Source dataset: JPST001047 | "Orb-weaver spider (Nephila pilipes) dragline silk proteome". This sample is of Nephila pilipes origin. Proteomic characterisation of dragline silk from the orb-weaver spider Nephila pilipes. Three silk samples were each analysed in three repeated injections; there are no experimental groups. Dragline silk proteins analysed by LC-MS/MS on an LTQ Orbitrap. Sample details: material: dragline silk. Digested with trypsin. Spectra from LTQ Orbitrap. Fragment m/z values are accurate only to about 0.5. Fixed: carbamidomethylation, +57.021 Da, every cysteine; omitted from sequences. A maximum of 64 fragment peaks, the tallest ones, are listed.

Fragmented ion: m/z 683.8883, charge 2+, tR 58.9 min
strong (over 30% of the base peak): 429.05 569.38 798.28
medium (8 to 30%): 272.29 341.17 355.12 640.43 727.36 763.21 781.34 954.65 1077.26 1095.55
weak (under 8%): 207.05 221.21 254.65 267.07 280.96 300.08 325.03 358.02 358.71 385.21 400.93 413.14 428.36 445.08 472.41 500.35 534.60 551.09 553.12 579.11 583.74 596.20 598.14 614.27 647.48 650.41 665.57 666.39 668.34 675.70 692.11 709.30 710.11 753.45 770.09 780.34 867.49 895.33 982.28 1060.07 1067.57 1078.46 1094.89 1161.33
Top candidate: AEVISNLAPSIPR (very strong)
Modified residues: none | Elemental formula: C60H103N17O19 | Calculated mass: 1365.7616 Da | Intensity explained: 59% | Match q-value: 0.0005 | Source protein: Major ampullate spidroin 3B variant 1 (MaSp3B1, A0A8X6QY90) | Residues: 1071-1083 | Protein's organism: Nephila pilipes | Neutral mass: 1365.762 Da
Peaks accounted for: 272.29 y2 or a3; 500.35 b5; 569.38 y5; 596.20 b6-H2O; 614.27 b6; 640.43 y6; 709.30 b7-H2O; 727.36 b7; 753.45 y7; 780.34 b8-H2O; 781.34 b8-NH3; 798.28 b8; 954.65 y9; 1095.55 b11